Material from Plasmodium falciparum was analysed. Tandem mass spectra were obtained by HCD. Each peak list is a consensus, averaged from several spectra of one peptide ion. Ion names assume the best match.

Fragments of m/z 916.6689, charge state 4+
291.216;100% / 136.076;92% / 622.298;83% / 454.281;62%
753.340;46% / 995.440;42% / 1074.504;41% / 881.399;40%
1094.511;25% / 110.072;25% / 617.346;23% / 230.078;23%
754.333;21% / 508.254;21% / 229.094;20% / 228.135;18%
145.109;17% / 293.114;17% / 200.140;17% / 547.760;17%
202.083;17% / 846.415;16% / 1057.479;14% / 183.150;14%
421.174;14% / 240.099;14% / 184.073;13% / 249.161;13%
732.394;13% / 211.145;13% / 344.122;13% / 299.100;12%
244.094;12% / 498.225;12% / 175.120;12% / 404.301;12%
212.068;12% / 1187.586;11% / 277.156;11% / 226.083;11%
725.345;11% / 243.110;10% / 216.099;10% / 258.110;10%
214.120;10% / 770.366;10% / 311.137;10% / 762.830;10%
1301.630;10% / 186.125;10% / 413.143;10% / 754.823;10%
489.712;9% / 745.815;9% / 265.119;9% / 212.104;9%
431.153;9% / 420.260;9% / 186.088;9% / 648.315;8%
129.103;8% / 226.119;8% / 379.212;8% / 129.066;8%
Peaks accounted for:
Y immonium: 136.076
cleaved tag: 145.109
internal-NS-H2O: 184.073
internal-AN: 186.088
internal-NV-CO: 186.125
internal-NI-CO: 200.140
internal-NS: 202.083
internal-NV: 214.120
internal-EN-CO: 216.099
internal-EN-H2O: 226.083
internal-NI: 228.135
internal-NN: 229.094
internal-ND: 230.078
internal-EQ-H2O: 240.099
internal-QN: 243.110
internal-EN: 244.094
internal-YI-CO: 249.161
internal-EQ: 258.110
internal-YE-CO: 265.119
internal-YI: 277.156
y1: 291.216
internal-YE: 293.114
internal-NDN: 344.122
b2: 379.212
internal-YEQ: 421.174
internal-NDNS: 431.153
y2: 454.281
b3: 508.254
y3: 617.346
b4: 622.298
a5: 725.345
b5: 753.340
b5 isotope: 754.333
y5: 846.415
b6: 881.399
b7: 995.440
y7-NH3: 1057.479
y7: 1074.504
b8: 1094.511
y8: 1187.586
y9: 1301.630
Call: (itraq4)-FSENMQNVNDNSYIYEQAANINNDNYYK(itraq4)
Conf.: almost certain, 99%
PTMs: an iTRAQ 4-plex tag on the N-terminus and an iTRAQ 4-plex tag on K28
Molecular formula: C153[13C]6H231N41[15N]2O55S
Cleavages seen: 14 of 27
Order not fixed by the main ion series: F1-S2, N9-A19, D24-N25